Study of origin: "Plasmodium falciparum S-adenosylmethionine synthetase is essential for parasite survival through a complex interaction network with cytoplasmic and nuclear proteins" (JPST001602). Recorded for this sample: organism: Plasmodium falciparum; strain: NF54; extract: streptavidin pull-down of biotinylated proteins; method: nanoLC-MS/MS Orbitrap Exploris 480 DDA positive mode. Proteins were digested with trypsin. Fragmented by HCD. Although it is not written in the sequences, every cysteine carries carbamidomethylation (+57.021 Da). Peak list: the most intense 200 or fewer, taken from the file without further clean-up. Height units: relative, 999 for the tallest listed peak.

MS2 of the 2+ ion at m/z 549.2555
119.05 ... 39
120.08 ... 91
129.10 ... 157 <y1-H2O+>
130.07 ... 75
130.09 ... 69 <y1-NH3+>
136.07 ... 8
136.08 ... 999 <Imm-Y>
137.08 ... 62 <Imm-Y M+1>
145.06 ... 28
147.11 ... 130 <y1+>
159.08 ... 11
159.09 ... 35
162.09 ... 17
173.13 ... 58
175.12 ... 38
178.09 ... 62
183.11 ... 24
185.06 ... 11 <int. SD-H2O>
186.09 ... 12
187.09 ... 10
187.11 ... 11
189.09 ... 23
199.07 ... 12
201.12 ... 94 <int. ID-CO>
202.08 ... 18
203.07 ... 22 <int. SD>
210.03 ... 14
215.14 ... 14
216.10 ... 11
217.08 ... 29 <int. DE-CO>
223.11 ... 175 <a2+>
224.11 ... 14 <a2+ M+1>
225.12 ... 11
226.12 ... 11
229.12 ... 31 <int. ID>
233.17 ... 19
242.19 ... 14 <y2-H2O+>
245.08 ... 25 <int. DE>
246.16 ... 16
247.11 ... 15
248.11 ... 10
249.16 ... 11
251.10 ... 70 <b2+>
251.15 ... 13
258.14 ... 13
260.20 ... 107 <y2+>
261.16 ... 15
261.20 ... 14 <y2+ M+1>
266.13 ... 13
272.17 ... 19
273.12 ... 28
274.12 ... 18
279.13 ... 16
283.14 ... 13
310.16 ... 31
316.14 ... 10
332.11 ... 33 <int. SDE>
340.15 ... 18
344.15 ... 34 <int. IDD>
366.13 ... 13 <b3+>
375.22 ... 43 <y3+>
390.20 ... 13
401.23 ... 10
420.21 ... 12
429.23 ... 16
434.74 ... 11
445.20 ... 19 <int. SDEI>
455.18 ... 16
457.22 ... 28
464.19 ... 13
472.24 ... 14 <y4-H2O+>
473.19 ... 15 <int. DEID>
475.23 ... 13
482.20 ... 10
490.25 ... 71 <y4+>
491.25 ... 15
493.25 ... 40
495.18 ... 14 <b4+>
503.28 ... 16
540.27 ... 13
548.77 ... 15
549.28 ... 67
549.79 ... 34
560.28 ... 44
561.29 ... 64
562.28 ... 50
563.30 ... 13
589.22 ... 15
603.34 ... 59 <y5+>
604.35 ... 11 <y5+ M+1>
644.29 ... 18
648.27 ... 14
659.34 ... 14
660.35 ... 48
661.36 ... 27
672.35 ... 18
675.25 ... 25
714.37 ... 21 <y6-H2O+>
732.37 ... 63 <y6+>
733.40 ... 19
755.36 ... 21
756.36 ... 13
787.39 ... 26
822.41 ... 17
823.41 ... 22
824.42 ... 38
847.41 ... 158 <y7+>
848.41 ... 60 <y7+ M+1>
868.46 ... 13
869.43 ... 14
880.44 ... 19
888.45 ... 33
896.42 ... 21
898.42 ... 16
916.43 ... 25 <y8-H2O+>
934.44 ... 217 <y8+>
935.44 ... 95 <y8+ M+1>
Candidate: YSDEIDDLK
How sure: almost certain, 99%
Modified residues: none
Molecular formula: C47H72N10O20
Calculated mass: 1096.4924 Da
Error: +3.7 ppm
Stretches of unproven order: none